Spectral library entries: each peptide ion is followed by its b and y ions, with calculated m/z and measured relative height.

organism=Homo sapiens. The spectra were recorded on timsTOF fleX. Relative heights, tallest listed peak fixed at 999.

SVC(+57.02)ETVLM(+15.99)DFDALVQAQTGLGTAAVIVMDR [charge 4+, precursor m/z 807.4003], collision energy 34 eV
1. m/z 347.138 (I=806) (b3+)
2. m/z 520.255 (I=280) (y4+)
3. m/z 577.229 (I=456) (b5+)
4. m/z 633.339 (I=272) (y5+)
5. m/z 676.297 (I=315) (b6+)
6. m/z 732.407 (I=999) (y6+)
7. m/z 803.444 (I=535) (y7+)
8. m/z 815.933 (I=552) (y16++)
9. m/z 865.467 (I=999) (y17++)
10. m/z 1032.551 (I=184) (y10+)
11. m/z 1202.656 (I=456) (y12+)

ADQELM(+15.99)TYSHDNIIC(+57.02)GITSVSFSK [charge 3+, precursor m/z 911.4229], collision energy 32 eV
1. m/z 381.213 (I=240) (y3+)
2. m/z 444.173 (I=233) (b4+)
3. m/z 468.245 (I=390) (y4+)
4. m/z 543.268 (I=999) (y10++)
5. m/z 557.257 (I=390) (b5+)
6. m/z 567.314 (I=466) (y5+)
7. m/z 599.810 (I=421) (y11++)
8. m/z 654.346 (I=616) (y6+)
9. m/z 656.352 (I=593) (y12++)
10. m/z 704.292 (I=308) (b6+)
11. m/z 711.286 (I=601) (b12++)
12. m/z 755.393 (I=668) (y7+)
13. m/z 767.828 (I=368) (b13++)
14. m/z 805.340 (I=218) (b7+)
15. m/z 824.370 (I=886) (b14++)
16. m/z 868.477 (I=623) (y8+)
17. m/z 882.933 (I=608) (y16++)
18. m/z 904.385 (I=503) (b15++)
19. m/z 925.499 (I=563) (y9+)
20. m/z 932.896 (I=458) (b16++)
21. m/z 964.465 (I=346) (y17++)
22. m/z 968.403 (I=308) (b8+)
23. m/z 989.438 (I=743) (b17++)
24. m/z 1014.988 (I=421) (y18++)
25. m/z 1039.962 (I=278) (b18++)
26. m/z 1055.435 (I=195) (b9+)
27. m/z 1083.478 (I=593) (b19++)
28. m/z 1085.530 (I=360) (y10+)
29. m/z 1088.506 (I=533) (y19++)
30. m/z 1133.012 (I=541) (b20++)
31. m/z 1192.494 (I=368) (b10+)
32. m/z 1198.614 (I=240) (y11+)
33. m/z 1209.569 (I=541) (y21++)
34. m/z 1307.521 (I=225) (b11+)
35. m/z 1534.648 (I=188) (b13+)

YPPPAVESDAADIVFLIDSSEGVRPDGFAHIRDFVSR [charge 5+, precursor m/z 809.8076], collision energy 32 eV
1. m/z 508.288 (I=90) (y4+)
2. m/z 526.266 (I=519) (b5+)
3. m/z 623.315 (I=409) (y5+)
4. m/z 625.334 (I=999) (b6+)
5. m/z 754.377 (I=489) (b7+)
6. m/z 758.886 (I=689) (y13++)
7. m/z 841.409 (I=190) (b8+)
8. m/z 956.436 (I=419) (b9+)
9. m/z 1027.473 (I=200) (b10+)
10. m/z 1098.510 (I=270) (b11+)
11. m/z 1213.537 (I=589) (b12+)
12. m/z 1326.621 (I=110) (b13+)
13. m/z 1425.690 (I=359) (b14+)

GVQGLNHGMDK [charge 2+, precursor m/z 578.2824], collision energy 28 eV
1. m/z 342.177 (I=999) (b4+)
2. m/z 450.202 (I=534) (y4+)
3. m/z 455.261 (I=919) (b5+)
4. m/z 569.304 (I=818) (b6+)
5. m/z 587.261 (I=568) (y5+)
6. m/z 701.304 (I=500) (y6+)
7. m/z 706.363 (I=556) (b7+)
8. m/z 763.385 (I=613) (b8+)
9. m/z 814.388 (I=261) (y7+)
10. m/z 871.409 (I=522) (y8+)
11. m/z 894.425 (I=420) (b9+)
12. m/z 999.468 (I=534) (y9+)
13. m/z 1009.452 (I=227) (b10+)

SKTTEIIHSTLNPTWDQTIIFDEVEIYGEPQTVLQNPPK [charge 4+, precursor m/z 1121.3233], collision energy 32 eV
1. m/z 341.218 (I=471) (y3+)
2. m/z 455.261 (I=432) (y4+)
3. m/z 561.319 (I=999) (y10++)
4. m/z 583.320 (I=451) (y5+)
5. m/z 663.357 (I=605) (b12++)
6. m/z 696.404 (I=711) (y6+)
7. m/z 896.520 (I=461) (y8+)
8. m/z 1121.631 (I=730) (y10+)
9. m/z 1250.674 (I=327) (y11+)
10. m/z 1387.200 (I=183) (y24++)
11. m/z 1450.222 (I=269) (b25++)